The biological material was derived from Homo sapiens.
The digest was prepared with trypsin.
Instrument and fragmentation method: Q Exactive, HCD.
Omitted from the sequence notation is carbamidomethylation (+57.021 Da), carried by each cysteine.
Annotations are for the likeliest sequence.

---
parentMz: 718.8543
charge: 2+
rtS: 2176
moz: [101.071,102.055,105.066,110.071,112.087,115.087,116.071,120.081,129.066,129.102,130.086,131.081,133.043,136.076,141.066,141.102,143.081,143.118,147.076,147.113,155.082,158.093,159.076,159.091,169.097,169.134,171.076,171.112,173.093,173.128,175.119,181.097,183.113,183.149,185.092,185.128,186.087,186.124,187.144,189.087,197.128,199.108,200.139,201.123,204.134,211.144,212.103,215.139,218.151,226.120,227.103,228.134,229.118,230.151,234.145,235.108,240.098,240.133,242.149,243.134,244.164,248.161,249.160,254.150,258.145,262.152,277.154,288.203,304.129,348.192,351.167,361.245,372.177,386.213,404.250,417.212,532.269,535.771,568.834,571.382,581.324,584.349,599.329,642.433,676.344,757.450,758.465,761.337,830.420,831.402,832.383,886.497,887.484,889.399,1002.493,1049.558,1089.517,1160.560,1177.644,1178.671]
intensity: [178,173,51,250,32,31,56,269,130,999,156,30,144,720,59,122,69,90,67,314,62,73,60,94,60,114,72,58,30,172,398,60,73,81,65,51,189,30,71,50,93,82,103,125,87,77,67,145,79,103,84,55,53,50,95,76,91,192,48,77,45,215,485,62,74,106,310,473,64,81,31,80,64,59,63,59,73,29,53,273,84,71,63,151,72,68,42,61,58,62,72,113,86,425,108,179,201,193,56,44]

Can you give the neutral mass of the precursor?
A neutral mass of 1435.694 Da follows from (m/z − 1.00728) × 2.

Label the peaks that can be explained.
175.119: y1 +R | 288.203: y2 +I | 532.269: y4 +ED | 761.337: y6 +ND | 832.383: y7 +A | 889.399: y8 +G | 1002.493: y9 +L | 1089.517: y10 +S | 1160.560: y11 +A | 277.154: b2 +LY | 348.192: b3 +A | 158.093: y1-NH3 | 417.212: b4-H2O | 249.160: a2 | 240.133: internal SLG-H2O | 242.149: internal LGA | 258.145: internal SLG | 102.055: imm(E) | 112.087: imm(R-NH3) | 136.076: imm(Y)

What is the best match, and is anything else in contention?
LYASLGANDEDIR - 0.99

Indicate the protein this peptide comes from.
Armadillo repeat-containing protein 8 (ARMC8, Q8IUR7), residues 364 to 376.

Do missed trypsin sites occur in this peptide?
Zero missed sites.

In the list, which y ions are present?
y1, y2, y4, y6, y7, y8, y9, y10 and y11.

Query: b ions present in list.
b2 and b3.